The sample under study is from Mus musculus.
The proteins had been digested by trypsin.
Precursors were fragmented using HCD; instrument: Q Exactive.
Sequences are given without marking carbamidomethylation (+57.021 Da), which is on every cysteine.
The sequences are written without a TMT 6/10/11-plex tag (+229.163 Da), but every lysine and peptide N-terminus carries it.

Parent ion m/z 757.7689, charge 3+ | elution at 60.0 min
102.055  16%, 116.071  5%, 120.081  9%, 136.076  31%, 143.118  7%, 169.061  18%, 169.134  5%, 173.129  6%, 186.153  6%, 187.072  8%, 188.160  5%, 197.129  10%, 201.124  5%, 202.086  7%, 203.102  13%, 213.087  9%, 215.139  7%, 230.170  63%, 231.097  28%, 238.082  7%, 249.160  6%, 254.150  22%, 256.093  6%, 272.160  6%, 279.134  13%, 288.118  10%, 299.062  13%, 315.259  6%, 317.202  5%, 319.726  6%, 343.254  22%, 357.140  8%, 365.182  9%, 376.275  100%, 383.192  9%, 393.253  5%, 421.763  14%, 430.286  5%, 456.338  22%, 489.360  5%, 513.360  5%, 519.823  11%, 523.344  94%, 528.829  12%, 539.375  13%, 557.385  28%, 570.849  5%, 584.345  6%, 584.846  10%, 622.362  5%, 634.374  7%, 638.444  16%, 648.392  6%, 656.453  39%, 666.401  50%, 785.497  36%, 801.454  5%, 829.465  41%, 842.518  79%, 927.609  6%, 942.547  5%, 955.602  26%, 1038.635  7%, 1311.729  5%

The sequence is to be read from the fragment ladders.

Since the precursor at m/z 757.7689 has charge 3+, its neutral mass is 2270.285 Da.

The y-ion series, read from the C-terminus, with a start of 19.018 (water plus a proton):
y1 376.275: +357.257 = K(+229.16)
y2 523.344: +147.069 = F
y3 666.401: +143.057 = E(+14.02)
y4 829.465: +163.064 = Y
y5 942.547: +113.082 = L/I
From the last y ion to the whole peptide (MH+): 1328.75 = unidentified residues

b ions, from the N-terminus, starting at a proton (1.007):
b1 343.254: +342.247 = L/I with the terminal +229.16
b2 456.338: +113.084 = L/I
b3 557.385: +101.047 = T
b4 656.453: +99.068 = V
b5 785.497: +129.044 = E
b6 842.518: +57.021 = G
b7 955.602: +113.084 = L/I

Given the precursor mass, the b ion at 955.602 and the y ion at 942.547 break bonds that are 374.15 apart: unidentified residues

The steps fix LLTVEGL[374.15]LYE[+14.0157]FK, where a mass stands for residues that they leave open. L stands for leucine or isoleucine, which have the same mass.

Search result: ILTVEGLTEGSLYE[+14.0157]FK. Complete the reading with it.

Gap 374.15 -> TEGS (374.144)
Total: 2270.282 Da calculated, 2270.285 Da from the precursor.

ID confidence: fairly confident, 90%
Matched peaks:
- imm. E, 102.06
- imm. F, 120.08
- imm. Y, 136.08
- int EG-H2O, 169.06
- int TV-CO, 173.13
- int EG, 187.07
- int LT-H2O, 197.13
- int TV, 201.12
- int TE-CO, 203.10
- int TE-H2O, 213.09
- int LT, 215.14
- cleaved tag, 230.17
- int TE, 231.10
- int GLT-H2O, 254.15
- int GLT, 272.16
- int TEG, 288.12
- a1, 315.26
- b1, 343.25
- y1, 376.28
- b2, 456.34
- y2, 523.34
- b3-H2O, 539.38
- b3, 557.39
- b4-H2O, 638.44
- y3-H2O, 648.39
- b4, 656.45
- y3, 666.40
- b5, 785.50
- y4, 829.47
- b6, 842.52
- a7, 927.61
- y5, 942.55
- b7, 955.60
- b8-H2O, 1038.64
- b11-H2O, 1311.73